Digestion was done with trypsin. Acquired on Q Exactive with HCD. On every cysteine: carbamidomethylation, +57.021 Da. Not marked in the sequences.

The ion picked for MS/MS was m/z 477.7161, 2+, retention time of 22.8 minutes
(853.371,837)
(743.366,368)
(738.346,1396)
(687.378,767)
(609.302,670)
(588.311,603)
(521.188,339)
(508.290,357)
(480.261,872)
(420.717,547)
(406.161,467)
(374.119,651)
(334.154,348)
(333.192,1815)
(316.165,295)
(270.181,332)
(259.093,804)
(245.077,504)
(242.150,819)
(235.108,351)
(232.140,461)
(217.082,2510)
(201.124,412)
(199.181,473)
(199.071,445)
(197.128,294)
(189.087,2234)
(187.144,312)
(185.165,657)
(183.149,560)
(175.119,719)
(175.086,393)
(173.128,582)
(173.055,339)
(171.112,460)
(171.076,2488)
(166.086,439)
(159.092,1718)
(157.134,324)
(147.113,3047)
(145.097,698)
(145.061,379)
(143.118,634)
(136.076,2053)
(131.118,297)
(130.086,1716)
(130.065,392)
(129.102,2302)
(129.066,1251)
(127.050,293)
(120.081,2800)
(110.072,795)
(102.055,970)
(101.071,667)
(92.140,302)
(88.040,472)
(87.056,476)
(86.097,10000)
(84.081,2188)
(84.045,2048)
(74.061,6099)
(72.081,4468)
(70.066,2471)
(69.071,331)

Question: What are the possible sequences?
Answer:
#1 TDEEFWK	99%

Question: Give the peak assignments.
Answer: y1 147.113 | y2 333.192 | y3 480.261 | y4 609.302 | y5 738.346 | y6 853.371 | b2 217.082 | y1-H2O 129.102 | y1-NH3 130.086 | y2-NH3 316.165 | b2-H2O 199.071 | a1 74.061 | a2 189.087 | int DEE 374.119 | int EEF 406.161 | int DEEF 521.188 | immonium E-H2O 84.045 | immonium K-NH3 84.081 | immonium D 88.040 | immonium E 102.055 | immonium F 120.081 | immonium W 159.092